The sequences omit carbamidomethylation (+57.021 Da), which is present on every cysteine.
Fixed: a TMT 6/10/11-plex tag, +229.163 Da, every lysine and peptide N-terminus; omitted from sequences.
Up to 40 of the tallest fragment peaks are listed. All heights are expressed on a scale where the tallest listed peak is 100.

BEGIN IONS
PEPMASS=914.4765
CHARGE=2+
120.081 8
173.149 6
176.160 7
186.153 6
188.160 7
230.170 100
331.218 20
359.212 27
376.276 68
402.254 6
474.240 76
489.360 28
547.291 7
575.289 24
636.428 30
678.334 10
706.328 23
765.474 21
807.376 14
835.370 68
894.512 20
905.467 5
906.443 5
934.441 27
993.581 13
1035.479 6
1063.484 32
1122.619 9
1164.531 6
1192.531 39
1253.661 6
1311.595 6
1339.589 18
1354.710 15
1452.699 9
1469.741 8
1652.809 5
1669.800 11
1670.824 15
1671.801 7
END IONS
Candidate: EDTMEVEEFLK
Confidence in the match: confident, 99%
Modified residues: only the fixed ones | Chemical formula: C75[13C]8H132N14[15N]2O27S | Monoisotopic mass: 1826.9378 Da | Error: +0.4 ppm | Explained intensity: 90% | Bond coverage: 10 of 10 | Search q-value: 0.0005 | Neutral mass: 1826.938 Da | Order taken from the database: none
Fragment assignments:
120.08 imm(F)
230.17 cleaved tag
331.22 a1
359.21 b1
376.28 y1
474.24 b2
489.36 y2
547.29 a3
575.29 b3
636.43 y3
678.33 a4
706.33 b4
765.47 y4
807.38 a5
835.37 b5
894.51 y5
905.47 parent-H2O 2+
906.44 a6
934.44 b6
993.58 y6
1063.48 b7
1122.62 y7
1164.53 a8
1192.53 b8
1253.66 y8
1311.60 a9
1339.59 b9
1354.71 y9
1469.74 y10

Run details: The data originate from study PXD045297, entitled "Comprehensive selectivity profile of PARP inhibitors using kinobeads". Sample from Homo sapiens. Lysate mix (HEK293, K-562, placenta, HepG2) incubated with kinobeads and inhibitor dose series (30 uM start, 5-fold dilution); TMT labelled, no offline fractionation, Orbitrap LC-MS/MS. Experimental condition: material: lysate mix of HEK293, K-562, HepG2 cells and placenta; method: kinobeads pull-down, TMT labelled. Proteolytic enzyme: trypsin.